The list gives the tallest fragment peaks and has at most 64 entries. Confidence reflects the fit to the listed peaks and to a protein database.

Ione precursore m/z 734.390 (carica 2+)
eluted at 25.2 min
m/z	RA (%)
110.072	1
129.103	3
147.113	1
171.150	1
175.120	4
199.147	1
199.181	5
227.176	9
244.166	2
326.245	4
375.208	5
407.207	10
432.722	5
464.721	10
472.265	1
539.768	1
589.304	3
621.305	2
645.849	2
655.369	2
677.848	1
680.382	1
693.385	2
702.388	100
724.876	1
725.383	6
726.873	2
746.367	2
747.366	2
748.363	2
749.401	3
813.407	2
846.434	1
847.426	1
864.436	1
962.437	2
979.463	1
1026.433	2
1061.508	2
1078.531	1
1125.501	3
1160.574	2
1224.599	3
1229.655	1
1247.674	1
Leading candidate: ILVVDDFSTM(ox)RR - secure, 99%
Formula: C63H106N18O20S | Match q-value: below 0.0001 | Precursor neutral mass: 1466.765 Da
Peak annotations: y1 (175.120) | y6 (813.407) | y6(2+) (407.207) | y7(2+) (464.721) | y10(2+) (621.305) | y11(2+) (677.848) | b2 (227.176) | b3 (326.245) | b6 (655.369) | y6-CH4SO(2+) (375.208) | y7-CH4SO (864.436) | y7-CH4SO(2+) (432.722) | y8-CH4SO (979.463) | y8-NH3 (1026.433) | y9-CH4SO (1078.531) | y9-NH3 (1125.501) | y10-CH4SO(2+) (589.304) | y11-CH4SO(2+) (645.849) | b11-CH4SO (1229.655) | a2 (199.181) | prec-CH4SO(2+) (702.388) | prec-H2O(2+) (725.383)

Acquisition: The study's record names Nitratidesulfovibrio vulgaris str. Hildenborough and Methanococcus maripaludis S2. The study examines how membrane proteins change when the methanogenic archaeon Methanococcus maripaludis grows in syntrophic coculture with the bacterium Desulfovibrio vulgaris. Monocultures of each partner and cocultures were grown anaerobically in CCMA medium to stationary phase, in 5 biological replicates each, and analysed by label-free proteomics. Recorded for this sample: material: whole cells; medium: CCMA medium, anaerobic, 37 °C; time: stationary phase. Protease used: trypsin. Mass spectrometer: Orbitrap Exploris 480. Fragmentation method: HCD.